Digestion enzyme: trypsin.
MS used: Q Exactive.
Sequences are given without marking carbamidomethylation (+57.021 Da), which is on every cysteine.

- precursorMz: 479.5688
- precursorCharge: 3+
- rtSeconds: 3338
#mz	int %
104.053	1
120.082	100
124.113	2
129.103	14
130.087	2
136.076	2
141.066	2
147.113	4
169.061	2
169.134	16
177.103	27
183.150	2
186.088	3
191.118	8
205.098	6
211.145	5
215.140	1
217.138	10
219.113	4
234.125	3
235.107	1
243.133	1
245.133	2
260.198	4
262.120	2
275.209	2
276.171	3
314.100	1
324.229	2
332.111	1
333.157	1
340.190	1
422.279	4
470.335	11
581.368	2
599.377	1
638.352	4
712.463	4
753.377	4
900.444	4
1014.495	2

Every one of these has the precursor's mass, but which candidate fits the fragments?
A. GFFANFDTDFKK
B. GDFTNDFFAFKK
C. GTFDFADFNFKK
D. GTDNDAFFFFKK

(A)

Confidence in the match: firm
Fragment matches:
immonium F: 120.082
y1-H2O: 129.103
y1-NH3: 130.087
y1: 147.113
a2: 177.103
int(AN): 186.088
int(FA-CO): 191.118
b2: 205.098
int(FA): 219.113
int(NF-CO): 234.125
int(NF): 262.120
y2: 275.209
int(FK): 276.171
int(DTD-H2O): 314.100
int(DTD): 332.111
int(FAN): 333.157
y3: 422.279
y5: 638.352
y6: 753.377
y7: 900.444
y8: 1014.495